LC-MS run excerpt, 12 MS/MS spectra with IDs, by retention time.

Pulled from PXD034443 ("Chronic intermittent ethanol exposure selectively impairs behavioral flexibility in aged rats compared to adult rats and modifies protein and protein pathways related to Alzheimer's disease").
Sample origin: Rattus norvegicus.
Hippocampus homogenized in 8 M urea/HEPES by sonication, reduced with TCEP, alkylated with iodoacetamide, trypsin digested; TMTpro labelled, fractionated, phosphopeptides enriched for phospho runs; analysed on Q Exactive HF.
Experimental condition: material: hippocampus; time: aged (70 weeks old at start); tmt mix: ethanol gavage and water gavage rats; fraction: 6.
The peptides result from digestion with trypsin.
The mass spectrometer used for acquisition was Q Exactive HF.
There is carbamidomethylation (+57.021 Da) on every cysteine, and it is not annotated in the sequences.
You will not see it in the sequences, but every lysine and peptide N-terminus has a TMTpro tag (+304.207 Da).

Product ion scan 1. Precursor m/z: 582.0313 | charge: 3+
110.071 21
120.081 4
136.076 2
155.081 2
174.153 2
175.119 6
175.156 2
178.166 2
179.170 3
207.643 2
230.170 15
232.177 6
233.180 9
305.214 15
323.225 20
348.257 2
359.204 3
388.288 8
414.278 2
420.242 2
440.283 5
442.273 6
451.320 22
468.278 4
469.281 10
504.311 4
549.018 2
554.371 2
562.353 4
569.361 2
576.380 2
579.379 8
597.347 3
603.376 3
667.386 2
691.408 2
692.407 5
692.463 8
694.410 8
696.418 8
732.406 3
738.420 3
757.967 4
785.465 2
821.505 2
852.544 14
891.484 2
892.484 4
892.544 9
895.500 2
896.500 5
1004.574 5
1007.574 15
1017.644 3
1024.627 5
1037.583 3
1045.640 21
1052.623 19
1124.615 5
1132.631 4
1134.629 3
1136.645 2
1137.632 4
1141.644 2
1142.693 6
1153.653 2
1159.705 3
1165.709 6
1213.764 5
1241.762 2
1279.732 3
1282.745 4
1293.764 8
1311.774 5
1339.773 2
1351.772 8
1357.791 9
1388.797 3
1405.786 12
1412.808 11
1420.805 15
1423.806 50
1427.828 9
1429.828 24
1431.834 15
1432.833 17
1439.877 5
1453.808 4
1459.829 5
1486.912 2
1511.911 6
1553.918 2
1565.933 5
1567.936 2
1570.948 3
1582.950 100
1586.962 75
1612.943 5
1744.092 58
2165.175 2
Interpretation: KDAEIQK (fairly high)
Monoisotopic mass: 1743.0712 Da
Mass error: +0.5 ppm
Explained intensity: 15%
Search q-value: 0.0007
Fragment annotation: 451.320 [y1], 1052.623 [b4], 305.214 [intact tag], 1007.574 [y6], 852.544 [b2], 892.544 [y5], 579.379 [y2], 1293.764 [b6], 692.463 [y3], 1165.709 [b5], 1024.627 [a4], 562.353 [y2-NH3], 821.505 [y4]

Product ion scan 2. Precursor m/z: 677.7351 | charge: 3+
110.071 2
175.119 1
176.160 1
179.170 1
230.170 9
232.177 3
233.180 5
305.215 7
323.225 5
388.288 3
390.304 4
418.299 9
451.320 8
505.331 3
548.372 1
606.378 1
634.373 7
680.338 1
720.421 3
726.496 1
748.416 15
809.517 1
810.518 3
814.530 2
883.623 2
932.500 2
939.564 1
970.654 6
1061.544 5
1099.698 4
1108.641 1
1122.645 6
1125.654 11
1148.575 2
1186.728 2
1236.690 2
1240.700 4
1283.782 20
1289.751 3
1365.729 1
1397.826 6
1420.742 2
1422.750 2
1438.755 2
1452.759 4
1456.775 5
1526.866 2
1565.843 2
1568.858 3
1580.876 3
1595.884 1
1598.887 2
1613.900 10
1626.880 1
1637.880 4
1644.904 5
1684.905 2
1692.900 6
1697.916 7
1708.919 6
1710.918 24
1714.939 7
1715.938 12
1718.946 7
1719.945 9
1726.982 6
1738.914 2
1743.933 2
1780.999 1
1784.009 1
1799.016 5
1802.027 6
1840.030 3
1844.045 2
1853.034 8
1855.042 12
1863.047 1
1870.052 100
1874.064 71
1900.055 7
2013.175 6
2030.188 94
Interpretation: LSENPSESKK (high)
Monoisotopic mass: 2030.1830 Da
Mass error: +0.3 ppm
Explained intensity: 19%
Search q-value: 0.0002
Fragment annotation: 1283.782 [y6], 748.416 [b4], 1613.900 [y9], 418.299 [b1], 451.320 [y1], 305.215 [intact tag], 634.373 [b3], 1397.826 [y7], 970.654 [y3], 1061.544 [b7], 390.304 [a1], 1099.698 [y4], 505.331 [b2], 1580.876 [b9], 720.421 [a4], 1186.728 [y5], 1526.866 [y8], 883.623 [y2], 1148.575 [b8], 932.500 [b6], 1595.884 [y9-H2O], 606.378 [a3]

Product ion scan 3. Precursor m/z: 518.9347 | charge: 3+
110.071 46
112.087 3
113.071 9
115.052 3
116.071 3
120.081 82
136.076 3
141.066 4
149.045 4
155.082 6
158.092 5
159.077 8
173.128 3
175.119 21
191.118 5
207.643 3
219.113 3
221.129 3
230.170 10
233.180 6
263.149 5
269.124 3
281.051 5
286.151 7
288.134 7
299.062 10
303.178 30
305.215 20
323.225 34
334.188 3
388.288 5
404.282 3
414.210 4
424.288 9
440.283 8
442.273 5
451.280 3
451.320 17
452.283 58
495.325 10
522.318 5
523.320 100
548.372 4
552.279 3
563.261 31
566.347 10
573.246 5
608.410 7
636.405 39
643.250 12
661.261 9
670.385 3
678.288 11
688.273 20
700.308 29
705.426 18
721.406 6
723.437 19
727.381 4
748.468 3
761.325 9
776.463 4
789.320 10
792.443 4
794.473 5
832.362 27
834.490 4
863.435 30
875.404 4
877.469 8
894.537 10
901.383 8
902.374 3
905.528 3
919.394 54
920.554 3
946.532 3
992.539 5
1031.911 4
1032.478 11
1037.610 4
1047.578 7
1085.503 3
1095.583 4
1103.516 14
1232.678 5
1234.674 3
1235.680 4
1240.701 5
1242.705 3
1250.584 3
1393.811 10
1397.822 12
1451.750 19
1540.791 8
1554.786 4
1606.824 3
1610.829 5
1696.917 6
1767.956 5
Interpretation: LAFSAVCPDDR (fairly high)
Monoisotopic mass: 1553.7833 Da
Mass error: -0.6 ppm
Explained intensity: 29%
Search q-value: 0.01
Fragment annotation: 120.081 [immonium F], 919.394 [y8], 636.405 [b3], 832.362 [y7], 175.119 [y1], 305.215 [intact tag], 723.437 [b4], 705.426 [b4-H2O], 761.325 [y6], 901.383 [y8-H2O], 608.410 [a3], 158.092 [y1-NH3], 794.473 [b5], 776.463 [b5-H2O], 1554.786 [precursor], 112.087 [immonium R-NH3], 902.374 [y8-NH3]

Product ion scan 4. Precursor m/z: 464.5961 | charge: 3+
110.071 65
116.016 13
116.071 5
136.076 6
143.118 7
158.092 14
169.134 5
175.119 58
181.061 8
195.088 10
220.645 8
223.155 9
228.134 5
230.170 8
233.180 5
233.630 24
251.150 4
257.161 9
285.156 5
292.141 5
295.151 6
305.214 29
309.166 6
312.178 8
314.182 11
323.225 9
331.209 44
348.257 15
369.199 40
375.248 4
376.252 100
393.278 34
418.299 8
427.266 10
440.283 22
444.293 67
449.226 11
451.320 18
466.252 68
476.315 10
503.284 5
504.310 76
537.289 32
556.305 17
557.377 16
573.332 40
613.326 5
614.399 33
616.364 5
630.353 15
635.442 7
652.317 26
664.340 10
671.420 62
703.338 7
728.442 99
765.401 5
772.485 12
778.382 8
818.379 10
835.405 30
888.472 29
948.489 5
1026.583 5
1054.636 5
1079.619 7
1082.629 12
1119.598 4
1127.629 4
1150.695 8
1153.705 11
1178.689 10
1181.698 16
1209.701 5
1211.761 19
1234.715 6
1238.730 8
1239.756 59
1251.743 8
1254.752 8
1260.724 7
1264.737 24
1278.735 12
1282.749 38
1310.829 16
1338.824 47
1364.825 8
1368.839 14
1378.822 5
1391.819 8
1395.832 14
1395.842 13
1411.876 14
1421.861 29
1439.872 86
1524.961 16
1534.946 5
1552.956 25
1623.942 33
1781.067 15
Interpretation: AQCGGGLLGVR (high)
Monoisotopic mass: 1390.7676 Da
Mass error: -0.8 ppm
Explained intensity: 38%
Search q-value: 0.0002
Fragment annotation: 376.252 [b1], 728.442 [y8], 504.310 [b2], 444.293 [y4], 671.420 [y7], 175.119 [y1], 331.209 [y3], 614.399 [y6], 835.405 [b6], 888.472 [y9], 305.214 [intact tag], 557.377 [y5], 348.257 [a1], 158.092 [y1-NH3], 314.182 [y3-NH3], 476.315 [a2], 664.340 [b3], 818.379 [b6-NH3], 427.266 [y4-NH3], 257.161 [y2-NH3], 778.382 [b5], 285.156 [GGGL internal], 948.489 [b7], 228.134 [GGL internal]

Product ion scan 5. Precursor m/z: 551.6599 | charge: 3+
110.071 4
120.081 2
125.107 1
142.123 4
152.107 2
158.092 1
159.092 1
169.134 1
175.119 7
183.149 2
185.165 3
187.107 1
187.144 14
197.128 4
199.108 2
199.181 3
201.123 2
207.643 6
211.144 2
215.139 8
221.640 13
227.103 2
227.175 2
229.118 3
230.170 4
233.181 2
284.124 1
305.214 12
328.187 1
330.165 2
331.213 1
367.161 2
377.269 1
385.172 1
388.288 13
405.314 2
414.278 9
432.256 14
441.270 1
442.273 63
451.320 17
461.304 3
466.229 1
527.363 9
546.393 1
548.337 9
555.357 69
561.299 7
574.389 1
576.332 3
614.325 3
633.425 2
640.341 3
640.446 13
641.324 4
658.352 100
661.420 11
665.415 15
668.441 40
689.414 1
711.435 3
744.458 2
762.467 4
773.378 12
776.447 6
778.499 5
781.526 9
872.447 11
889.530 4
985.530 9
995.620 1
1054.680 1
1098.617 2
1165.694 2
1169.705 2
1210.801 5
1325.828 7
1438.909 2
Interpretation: HLLLVDPEGTVR (high)
Monoisotopic mass: 1651.9582 Da
Mass error: -0.2 ppm
Explained intensity: 69%
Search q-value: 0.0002
Fragment annotation: 658.352 [y6], 555.357 [b2], 442.273 [b1], 668.441 [b3], 432.256 [y4], 221.640 [b1^2+], 640.446 [a3], 773.378 [y7], 305.214 [intact tag], 872.447 [y8], 781.526 [b4], 985.530 [y9], 414.278 [a1], 527.363 [a2], 561.299 [y5], 175.119 [y1], 641.324 [y6-NH3], 110.071 [immonium H], 199.181 [LL-CO internal], 640.341 [y6-H2O], 227.175 [LL internal], 1098.617 [y10], 227.103 [PE internal], 201.123 [TV internal], 199.108 [PE-CO internal], 328.187 [LVD internal], 441.270 [LLVD internal], 995.620 [b6], 385.172 [PEGT internal], 158.092 [y1-NH3], 284.124 [PEG internal]

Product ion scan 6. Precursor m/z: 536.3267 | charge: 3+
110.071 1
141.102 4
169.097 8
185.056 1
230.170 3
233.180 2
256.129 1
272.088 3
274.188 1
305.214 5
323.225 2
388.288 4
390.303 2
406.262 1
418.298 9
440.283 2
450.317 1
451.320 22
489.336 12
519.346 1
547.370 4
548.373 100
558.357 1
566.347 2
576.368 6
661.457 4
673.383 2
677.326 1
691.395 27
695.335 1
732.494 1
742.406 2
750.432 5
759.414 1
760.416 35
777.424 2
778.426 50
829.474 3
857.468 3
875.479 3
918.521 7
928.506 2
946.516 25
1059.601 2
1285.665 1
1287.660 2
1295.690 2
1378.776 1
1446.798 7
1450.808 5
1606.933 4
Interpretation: LASDSPALPK (high)
Monoisotopic mass: 1605.9587 Da
Mass error: -0.3 ppm
Explained intensity: 85%
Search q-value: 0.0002
Fragment annotation: 548.373 [y2], 778.426 [b5], 760.416 [b5-H2O], 691.395 [b4], 946.516 [b7], 451.320 [y1], 489.336 [b2], 418.298 [b1], 169.097 [PA internal], 918.521 [a7], 576.368 [b3], 305.214 [intact tag], 750.432 [a5], 141.102 [PA-CO internal], 661.457 [y3], 875.479 [b6], 857.468 [b6-H2O], 673.383 [b4-H2O], 390.303 [a1], 1059.601 [b8], 928.506 [b7-H2O], 256.129 [SPA internal], 732.494 [y4], 558.357 [b3-H2O]

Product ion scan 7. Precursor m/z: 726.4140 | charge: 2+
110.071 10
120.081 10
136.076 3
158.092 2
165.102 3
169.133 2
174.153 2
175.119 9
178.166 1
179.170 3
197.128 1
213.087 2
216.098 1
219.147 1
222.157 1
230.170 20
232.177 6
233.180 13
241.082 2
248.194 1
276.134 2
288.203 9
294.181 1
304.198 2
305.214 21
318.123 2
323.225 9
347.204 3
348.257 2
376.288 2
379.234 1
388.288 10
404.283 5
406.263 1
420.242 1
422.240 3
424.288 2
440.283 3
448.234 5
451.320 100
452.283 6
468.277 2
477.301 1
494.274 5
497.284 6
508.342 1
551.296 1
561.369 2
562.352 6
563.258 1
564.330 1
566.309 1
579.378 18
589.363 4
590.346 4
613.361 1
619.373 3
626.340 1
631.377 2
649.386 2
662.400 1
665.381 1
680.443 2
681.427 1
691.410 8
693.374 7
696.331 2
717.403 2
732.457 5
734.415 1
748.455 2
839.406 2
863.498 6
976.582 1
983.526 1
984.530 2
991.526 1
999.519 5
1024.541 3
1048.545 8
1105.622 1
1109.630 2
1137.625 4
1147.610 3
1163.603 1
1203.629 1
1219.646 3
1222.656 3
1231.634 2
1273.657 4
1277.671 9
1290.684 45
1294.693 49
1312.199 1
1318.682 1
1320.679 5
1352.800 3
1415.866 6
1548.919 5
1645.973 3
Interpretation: VGSALMIETAR (fairly high)
Monoisotopic mass: 1450.8138 Da
Mass error: -0.3 ppm
Explained intensity: 12%
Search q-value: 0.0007
Fragment annotation: 305.214 [intact tag], 175.119 [y1], 1048.545 [y10], 863.498 [b6], 732.457 [b5], 404.283 [b1], 347.204 [y3], 619.373 [b4], 376.288 [a1], 717.403 [precursor-H2O^2+], 158.092 [y1-NH3], 1105.622 [b8], 976.582 [b7], 991.526 [y9]

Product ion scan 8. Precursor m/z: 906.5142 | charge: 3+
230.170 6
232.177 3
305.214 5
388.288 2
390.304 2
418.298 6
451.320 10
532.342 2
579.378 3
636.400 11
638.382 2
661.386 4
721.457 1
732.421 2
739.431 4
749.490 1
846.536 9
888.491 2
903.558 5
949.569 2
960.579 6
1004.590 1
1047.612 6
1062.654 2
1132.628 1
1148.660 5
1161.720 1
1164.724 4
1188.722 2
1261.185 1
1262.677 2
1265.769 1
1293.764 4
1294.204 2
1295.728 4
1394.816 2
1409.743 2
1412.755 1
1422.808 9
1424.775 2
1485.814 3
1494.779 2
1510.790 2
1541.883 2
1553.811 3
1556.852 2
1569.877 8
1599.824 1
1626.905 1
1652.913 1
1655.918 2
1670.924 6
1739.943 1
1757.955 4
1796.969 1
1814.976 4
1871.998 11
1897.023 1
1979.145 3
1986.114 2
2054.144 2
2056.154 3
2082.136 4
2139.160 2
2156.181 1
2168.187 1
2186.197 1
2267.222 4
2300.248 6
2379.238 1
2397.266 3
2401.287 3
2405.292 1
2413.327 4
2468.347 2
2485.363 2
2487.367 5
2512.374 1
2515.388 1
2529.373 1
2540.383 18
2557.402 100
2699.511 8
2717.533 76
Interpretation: LNEAKEEFTSGGPLGQK (high)
Monoisotopic mass: 2716.5217 Da
Mass error: -0.4 ppm
Explained intensity: 55%
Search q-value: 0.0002
Fragment annotation: 2717.533 [precursor], 636.400 [y3], 1871.998 [b12], 451.320 [y1], 1422.808 [b7], 846.536 [y5], 1569.877 [b8], 1670.924 [b9], 960.579 [y7], 1047.612 [y8], 418.298 [b1], 2300.248 [y16], 903.558 [y6], 1148.660 [y9], 305.214 [intact tag], 1814.976 [b11], 2082.136 [b14], 2267.222 [b16], 1757.955 [b10], 661.386 [b3], 1293.764 [b6], 1164.724 [b5], 1295.728 [y10], 1553.811 [y12], 579.378 [y2], 2139.160 [b15], 732.421 [b4], 2054.144 [a14], 1541.883 [a8], 390.304 [a1], 1424.775 [y11], 1986.114 [y13], 638.382 [b6-H2O^2+], 1394.816 [a7], 532.342 [b2], 1739.943 [b10-H2O], 1796.969 [b11-H2O], 1652.913 [b9-H2O], 2168.187 [y15-H2O], 749.490 [y4], 2186.197 [y15], 1265.769 [a6]

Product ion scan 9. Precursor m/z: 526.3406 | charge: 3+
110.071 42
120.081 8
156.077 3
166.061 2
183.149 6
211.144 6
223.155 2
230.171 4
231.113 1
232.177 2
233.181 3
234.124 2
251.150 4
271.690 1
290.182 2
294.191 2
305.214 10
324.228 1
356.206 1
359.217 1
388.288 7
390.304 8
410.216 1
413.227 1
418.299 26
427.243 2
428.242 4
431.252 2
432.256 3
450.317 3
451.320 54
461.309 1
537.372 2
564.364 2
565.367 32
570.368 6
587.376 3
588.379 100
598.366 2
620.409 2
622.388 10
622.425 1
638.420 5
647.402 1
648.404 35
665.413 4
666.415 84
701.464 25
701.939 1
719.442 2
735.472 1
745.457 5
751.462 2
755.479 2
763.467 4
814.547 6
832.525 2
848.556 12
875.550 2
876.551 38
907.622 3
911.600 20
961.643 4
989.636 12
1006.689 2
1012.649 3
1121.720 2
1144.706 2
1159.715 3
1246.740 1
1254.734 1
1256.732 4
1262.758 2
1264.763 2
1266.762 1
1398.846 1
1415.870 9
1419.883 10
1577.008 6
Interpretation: IFTPLLHK (high)
Monoisotopic mass: 1575.9998 Da
Mass error: +0.1 ppm
Explained intensity: 82%
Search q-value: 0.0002
Fragment annotation: 588.379 [y2], 666.415 [b3], 451.320 [y1], 110.071 [immonium H], 876.551 [b5], 648.404 [b3-H2O], 565.367 [b2], 418.299 [b1], 701.464 [y3], 911.600 [y5], 989.636 [b6], 848.556 [a5], 305.214 [intact tag], 390.304 [a1], 120.081 [immonium F], 814.547 [y4], 183.149 [PL-CO internal], 1577.008 [precursor], 211.144 [PL internal], 570.368 [y2-H2O], 745.457 [b4-H2O], 638.420 [a3], 251.150 [LH internal], 763.467 [b4], 961.643 [a6], 1012.649 [y6], 1159.715 [y7], 537.372 [a2], 223.155 [LH-CO internal], 324.228 [PLL internal], 735.472 [a4]

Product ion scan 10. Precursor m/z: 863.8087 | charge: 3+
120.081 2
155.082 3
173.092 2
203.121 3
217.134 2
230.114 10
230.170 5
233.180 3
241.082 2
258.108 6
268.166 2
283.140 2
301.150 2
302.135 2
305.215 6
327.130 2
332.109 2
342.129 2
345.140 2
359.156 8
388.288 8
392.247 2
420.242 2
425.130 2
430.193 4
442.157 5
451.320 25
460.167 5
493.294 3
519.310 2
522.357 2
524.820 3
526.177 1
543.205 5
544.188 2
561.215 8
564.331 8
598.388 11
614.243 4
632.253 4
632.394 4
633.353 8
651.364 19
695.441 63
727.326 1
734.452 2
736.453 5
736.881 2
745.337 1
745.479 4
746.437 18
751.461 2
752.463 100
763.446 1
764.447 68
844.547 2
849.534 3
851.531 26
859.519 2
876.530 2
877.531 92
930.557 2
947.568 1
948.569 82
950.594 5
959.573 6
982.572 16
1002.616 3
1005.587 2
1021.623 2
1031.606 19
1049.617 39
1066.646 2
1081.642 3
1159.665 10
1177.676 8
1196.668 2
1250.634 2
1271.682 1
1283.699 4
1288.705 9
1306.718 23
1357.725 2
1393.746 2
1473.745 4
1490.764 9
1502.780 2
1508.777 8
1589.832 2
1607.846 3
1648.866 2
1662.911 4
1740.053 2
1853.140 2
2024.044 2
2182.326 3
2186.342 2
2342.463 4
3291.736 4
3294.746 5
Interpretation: STASLLATQESDVMVGPFK (high)
Monoisotopic mass: 2588.4017 Da
Mass error: +1.0 ppm
Explained intensity: 84%
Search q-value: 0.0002
Fragment annotation: 752.463 [y4], 877.531 [b6], 948.569 [b7], 764.447 [b5], 695.441 [y3], 1049.617 [b8], 851.531 [y5], 451.320 [y1], 1306.718 [b10], 651.364 [b4], 1031.606 [b8-H2O], 746.437 [b5-H2O], 982.572 [y6], 598.388 [y2], 1159.665 [b9-H2O], 230.114 [TQ internal], 1288.705 [b10-H2O], 1490.764 [b12-H2O], 633.353 [b4-H2O], 1508.777 [b12], 359.156 [TQE internal], 564.331 [b3], 1177.676 [b9], 258.108 [QE internal], 305.215 [intact tag], 460.167 [QESD internal], 736.453 [a5], 430.193 [ATQE internal], 1283.699 [y9], 849.534 [a6], 1607.846 [b13], 155.082 [GP internal], 493.294 [b2], 1081.642 [y7], 283.140 [ATQ-H2O internal], 734.452 [y4-H2O], 392.247 [b1], 301.150 [ATQ internal], 345.140 [QES internal], 1393.746 [b11], 302.135 [SDV internal], 332.109 [ESD internal], 859.519 [b6-H2O], 120.081 [immonium F], 1589.832 [b13-H2O], 327.130 [QES-H2O internal], 930.557 [b7-H2O], 173.092 [TA internal], 1196.668 [y8], 1021.623 [a8]
Apparently also in the isolation window: VLTLSERPLDFLDLERPPPTPQSEEIR (4+, m/z 863.72): 947.568 [b6], 1250.634 [y11], 1648.866 [y14], 2024.044 [y17]

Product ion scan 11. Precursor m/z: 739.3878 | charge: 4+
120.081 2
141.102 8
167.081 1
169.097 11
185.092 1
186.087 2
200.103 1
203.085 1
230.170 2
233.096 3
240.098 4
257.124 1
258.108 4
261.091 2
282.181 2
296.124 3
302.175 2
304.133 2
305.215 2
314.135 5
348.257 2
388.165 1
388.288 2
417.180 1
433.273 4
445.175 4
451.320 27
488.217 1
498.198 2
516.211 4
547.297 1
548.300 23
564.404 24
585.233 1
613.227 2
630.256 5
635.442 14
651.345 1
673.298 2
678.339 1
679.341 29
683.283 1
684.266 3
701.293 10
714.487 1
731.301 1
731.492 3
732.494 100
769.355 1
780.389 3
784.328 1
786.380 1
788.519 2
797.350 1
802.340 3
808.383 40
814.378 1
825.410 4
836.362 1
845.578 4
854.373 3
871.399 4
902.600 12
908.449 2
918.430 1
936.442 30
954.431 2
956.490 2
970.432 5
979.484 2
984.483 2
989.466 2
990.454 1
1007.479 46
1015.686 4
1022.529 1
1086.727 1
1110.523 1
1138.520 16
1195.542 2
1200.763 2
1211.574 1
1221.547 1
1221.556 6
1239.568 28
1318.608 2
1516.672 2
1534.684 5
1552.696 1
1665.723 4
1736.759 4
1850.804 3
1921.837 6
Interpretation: QDMEQAMTPSEMANALGLPALK (high)
Monoisotopic mass: 2953.5208 Da
Mass error: +0.4 ppm
Explained intensity: 87%
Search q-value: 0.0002
Fragment annotation: 732.494 [y4], 1007.479 [b6], 808.383 [b4], 936.442 [b5], 679.341 [b3], 1239.568 [b8], 451.320 [y1], 564.404 [y2], 548.300 [b2], 1138.520 [b7], 635.442 [y3], 902.600 [y6], 169.097 [PA internal], 141.102 [PA-CO internal], 1221.556 [b8-H2O], 1921.837 [b15-H2O], 630.256 [PSEMAN internal], 1534.684 [b11-H2O], 314.135 [PSE internal], 433.273 [b1], 1015.686 [y7], 1665.723 [b12-H2O], 1736.759 [b13-H2O], 445.175 [PSEM internal], 516.211 [PSEMA internal], 845.578 [y5], 258.108 [EQ internal], 240.098 [EQ-H2O internal], 296.124 [PSE-H2O internal], 1850.804 [b14-H2O], 233.096 [MT internal], 780.389 [a4], 305.215 [intact tag], 282.181 [LPA internal], 908.449 [a5], 1318.608 [b9-H2O], 304.133 [AMT internal], 989.466 [b6-H2O], 979.484 [a6], 186.087 [AN internal], 261.091 [ME internal], 1200.763 [y9], 918.430 [b5-H2O], 388.165 [MANA internal], 1552.696 [b11], 1086.727 [y8], 200.103 [QA internal], 1211.574 [a8], 185.092 [PS internal], 1110.523 [a7], 257.124 [ANA internal], 990.454 [b6-NH3], 714.487 [y4-H2O], 167.081 [PS-H2O internal], 417.180 [MTPS internal], 203.085 [AM internal], 651.345 [a3]

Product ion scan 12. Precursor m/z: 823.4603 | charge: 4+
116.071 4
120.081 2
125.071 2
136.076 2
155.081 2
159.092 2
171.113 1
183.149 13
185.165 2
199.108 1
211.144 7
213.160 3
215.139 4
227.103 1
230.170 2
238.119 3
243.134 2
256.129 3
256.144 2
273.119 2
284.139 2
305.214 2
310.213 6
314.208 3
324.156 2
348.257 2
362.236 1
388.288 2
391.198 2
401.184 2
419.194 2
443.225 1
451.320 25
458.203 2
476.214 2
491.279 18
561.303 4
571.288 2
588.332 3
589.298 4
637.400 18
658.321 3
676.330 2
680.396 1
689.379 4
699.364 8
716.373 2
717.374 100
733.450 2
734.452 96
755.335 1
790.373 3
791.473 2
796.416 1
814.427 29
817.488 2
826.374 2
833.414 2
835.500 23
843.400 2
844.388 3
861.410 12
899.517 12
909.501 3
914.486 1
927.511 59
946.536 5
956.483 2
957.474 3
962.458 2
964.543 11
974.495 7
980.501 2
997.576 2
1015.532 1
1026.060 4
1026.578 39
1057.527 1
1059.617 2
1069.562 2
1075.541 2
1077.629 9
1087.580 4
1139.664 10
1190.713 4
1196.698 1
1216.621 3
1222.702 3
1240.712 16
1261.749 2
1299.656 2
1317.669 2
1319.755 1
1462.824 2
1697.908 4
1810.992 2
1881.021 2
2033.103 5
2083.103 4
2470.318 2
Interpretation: GEPEPIVLTPGTYGLSNALLETPWK (high)
Monoisotopic mass: 3289.8095 Da
Mass error: +0.8 ppm
Explained intensity: 85%
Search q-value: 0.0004
Fragment annotation: 717.374 [b4], 734.452 [y3], 927.511 [b6], 1026.578 [b7], 814.427 [b5], 451.320 [y1], 835.500 [y4], 491.279 [b2], 637.400 [y2], 1240.712 [b9], 183.149 [PI-CO internal], 899.517 [a6], 964.543 [y5], 1139.664 [b8], 1077.629 [y6], 699.364 [b4-H2O], 211.144 [PI internal], 310.213 [PIV internal], 2033.103 [y16-H2O], 946.536 [y5-H2O], 689.379 [a4], 589.298 [PGTYGL internal], 1697.908 [b14-H2O], 2083.103 [b18-H2O], 1190.713 [y7], 215.139 [LT internal], 1026.060 [y16^2+], 256.129 [TPG internal], 238.119 [TPG-H2O internal], 909.501 [b6-H2O], 588.332 [b3], 314.208 [VLT internal], 1222.702 [b9-H2O], 213.160 [IV internal], 256.144 [PW-CO internal], 1059.617 [y6-H2O], 817.488 [y4-H2O], 305.214 [intact tag], 243.134 [LE internal], 476.214 [PGTYG internal], 185.165 [IV-CO internal], 1261.749 [y8], 1462.824 [y10], 155.081 [PG internal], 1810.992 [b15-H2O], 324.156 [PEP internal], 419.194 [PGTY internal], 284.139 [PW internal], 136.076 [immonium Y], 273.119 [SNA internal], 159.092 [immonium W], 227.103 [EP internal], 171.113 [GL internal], 1319.755 [b10-H2O], 199.108 [TP internal], 796.416 [b5-H2O], 362.236 [b1]